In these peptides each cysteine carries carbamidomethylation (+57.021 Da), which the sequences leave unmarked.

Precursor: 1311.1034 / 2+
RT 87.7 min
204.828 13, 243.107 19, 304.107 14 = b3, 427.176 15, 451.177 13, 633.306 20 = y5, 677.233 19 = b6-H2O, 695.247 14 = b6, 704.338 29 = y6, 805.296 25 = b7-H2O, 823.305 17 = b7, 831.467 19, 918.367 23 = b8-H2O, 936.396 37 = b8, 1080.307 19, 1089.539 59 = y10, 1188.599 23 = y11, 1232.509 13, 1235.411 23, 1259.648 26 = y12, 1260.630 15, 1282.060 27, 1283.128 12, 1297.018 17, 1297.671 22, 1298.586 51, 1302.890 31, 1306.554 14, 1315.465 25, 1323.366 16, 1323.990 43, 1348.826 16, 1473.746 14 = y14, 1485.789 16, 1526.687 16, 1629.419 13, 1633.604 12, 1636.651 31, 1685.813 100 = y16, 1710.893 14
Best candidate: SESDFEQLPDDVAVSANIADIEEK (0.90)
Mods: none | Formula: C111H173N27O46 | Calculated mass: 2620.2028 Da | Matched intensity: 44% | Bond coverage: 10 of 23 | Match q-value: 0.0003 | Precursor neutral mass: 2620.192 Da | Residues whose order the peaks leave open: S1-S3, D4-E6, P9-D10, D11-V12, S15-I18, D20-K24

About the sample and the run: Digestion protease: trypsin. The peptides were measured on LTQ Orbitrap Velos.